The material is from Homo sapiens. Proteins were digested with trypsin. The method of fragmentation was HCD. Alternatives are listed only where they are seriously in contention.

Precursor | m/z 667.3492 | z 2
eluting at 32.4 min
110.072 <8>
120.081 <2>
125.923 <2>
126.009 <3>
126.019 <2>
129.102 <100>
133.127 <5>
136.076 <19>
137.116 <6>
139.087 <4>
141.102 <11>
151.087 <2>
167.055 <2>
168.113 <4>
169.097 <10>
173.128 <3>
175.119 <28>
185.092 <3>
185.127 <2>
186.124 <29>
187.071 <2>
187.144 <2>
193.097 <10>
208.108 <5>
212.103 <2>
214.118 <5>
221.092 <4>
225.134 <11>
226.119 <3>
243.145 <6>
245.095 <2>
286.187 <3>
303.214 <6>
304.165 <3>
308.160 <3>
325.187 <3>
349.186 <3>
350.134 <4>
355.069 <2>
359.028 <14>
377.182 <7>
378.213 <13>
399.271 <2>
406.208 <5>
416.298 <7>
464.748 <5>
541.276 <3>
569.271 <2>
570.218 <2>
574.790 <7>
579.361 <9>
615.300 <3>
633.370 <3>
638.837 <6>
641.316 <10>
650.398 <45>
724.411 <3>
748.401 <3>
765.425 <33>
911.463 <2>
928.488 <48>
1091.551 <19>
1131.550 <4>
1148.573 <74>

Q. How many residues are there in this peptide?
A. Residues: 11.

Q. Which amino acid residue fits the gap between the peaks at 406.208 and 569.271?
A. The gap equals 163.063 and corresponds to tyrosine (Y), which has a residue mass of 163.063.

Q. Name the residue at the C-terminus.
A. Arginine [R].

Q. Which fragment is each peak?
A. 136.08 imm(Y), 168.11 b2-H2O, 169.10 b2-NH3, 175.12 y1, 186.12 b2, 187.07 int(DA), 193.10 int(GY-CO), 221.09 int(GY), 225.13 b3-H2O, 226.12 b3-NH3, 243.15 b3, 286.19 y2-NH3, 303.21 y2, 349.19 int(KGY), 350.13 int(YDA), 378.21 a4, 399.27 y3-NH3, 406.21 b4, 416.30 y3, 464.75 y7^2+, 541.28 a5, 569.27 b5, 574.79 y9^2+, 579.36 y4, 633.37 y5-NH3, 638.84 y10^2+, 650.40 y5, 748.40 y6-NH3, 765.43 y6, 911.46 y7-NH3, 928.49 y7, 1091.55 y8, 1131.55 y9-NH3, 1148.57 y9

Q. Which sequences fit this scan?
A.
- GKGYYDAYLKR (confidence 0.99)